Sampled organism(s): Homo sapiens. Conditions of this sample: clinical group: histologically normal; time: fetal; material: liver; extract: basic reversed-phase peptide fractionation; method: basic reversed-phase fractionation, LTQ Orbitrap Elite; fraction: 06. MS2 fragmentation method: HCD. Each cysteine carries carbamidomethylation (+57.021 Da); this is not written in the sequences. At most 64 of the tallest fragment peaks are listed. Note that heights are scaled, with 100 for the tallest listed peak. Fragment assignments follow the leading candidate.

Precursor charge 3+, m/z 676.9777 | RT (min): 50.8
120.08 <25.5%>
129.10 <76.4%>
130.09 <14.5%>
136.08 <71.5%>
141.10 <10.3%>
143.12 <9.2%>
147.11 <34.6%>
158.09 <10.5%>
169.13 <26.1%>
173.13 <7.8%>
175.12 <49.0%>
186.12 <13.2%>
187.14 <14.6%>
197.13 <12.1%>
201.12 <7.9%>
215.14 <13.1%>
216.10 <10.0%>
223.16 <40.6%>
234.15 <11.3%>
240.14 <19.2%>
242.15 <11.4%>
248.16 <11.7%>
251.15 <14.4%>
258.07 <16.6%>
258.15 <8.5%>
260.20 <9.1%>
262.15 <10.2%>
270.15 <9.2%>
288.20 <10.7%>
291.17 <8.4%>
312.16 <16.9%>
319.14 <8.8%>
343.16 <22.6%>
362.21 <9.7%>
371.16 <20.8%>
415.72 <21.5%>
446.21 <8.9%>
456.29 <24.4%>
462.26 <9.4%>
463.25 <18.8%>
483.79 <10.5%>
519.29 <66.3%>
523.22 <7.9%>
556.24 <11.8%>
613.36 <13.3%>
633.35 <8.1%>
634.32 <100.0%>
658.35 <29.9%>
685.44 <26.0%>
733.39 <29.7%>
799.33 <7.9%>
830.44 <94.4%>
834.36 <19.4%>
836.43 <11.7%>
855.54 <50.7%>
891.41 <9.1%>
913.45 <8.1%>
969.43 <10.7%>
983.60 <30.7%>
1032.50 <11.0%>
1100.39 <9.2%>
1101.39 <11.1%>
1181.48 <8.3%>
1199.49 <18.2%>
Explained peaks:
y1: 175.12
y2: 262.15
y4: 462.26
y5: 519.29
y6: 634.32
y7: 733.39
y8: 830.44
y8²⁺: 415.72
y10: 1032.50
b2: 258.15
b7: 834.36
b10: 1199.49
y1-NH3: 158.09
b2-H2O: 240.14
b3-NH3: 312.16
b10-H2O: 1181.48
PV-CO internal: 169.13
SI-CO internal: 173.13
PV internal: 197.13
SI internal: 201.12
imm F: 120.08
imm Y: 136.08
Best match: EKADNFEYSDPVDGSISR
ID confidence: confident, 99%
Modifications: none
Chemical formula: C86H129N23O34
Intensity explained: 48%
Protein: Phosphoglucomutase-1 (PGM1, P36871)
Order not shown by the fragments: E1-K2, A3-E7, S9-D10, S15-I16